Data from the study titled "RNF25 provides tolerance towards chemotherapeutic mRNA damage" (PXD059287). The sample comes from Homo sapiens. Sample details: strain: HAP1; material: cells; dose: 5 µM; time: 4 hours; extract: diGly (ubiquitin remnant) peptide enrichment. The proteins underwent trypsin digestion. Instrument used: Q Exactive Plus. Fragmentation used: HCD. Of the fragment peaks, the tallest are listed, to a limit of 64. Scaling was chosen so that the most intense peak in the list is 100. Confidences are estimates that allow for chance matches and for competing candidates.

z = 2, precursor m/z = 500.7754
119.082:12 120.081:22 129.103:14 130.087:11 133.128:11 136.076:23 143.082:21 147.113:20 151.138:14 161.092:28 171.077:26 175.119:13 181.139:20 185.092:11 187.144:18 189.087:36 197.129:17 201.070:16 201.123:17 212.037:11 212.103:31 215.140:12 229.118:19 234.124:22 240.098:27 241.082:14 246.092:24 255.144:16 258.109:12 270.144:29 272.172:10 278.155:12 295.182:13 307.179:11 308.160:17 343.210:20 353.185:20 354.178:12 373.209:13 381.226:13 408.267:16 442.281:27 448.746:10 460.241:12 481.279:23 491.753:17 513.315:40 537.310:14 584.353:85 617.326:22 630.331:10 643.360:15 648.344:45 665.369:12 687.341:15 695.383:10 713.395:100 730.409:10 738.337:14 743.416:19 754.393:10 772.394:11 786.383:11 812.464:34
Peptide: TSVEAAVAPR [high, 99%]
PTMs: none
Molecular formula: C42H73N13O15
Intensity explained: 37%
Backbone bonds with an ion: 8 of 9
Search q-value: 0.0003
Protein match: Protein phosphatase 1 regulatory subunit 3F (PPP1R3F, Q6ZSY5)
Precursor neutral mass: 999.536 Da
Assigned peaks: 713.395 -> y7, 584.353 -> y6, 513.315 -> y5, 189.087 -> b2, 812.464 -> y8, 270.144 -> b3-H2O, 161.092 -> a2, 442.281 -> y4, 171.077 -> b2-H2O, 343.210 -> y3, 255.144 -> y2-NH3, 175.119 -> y1, 272.172 -> y2, 695.383 -> y7-H2O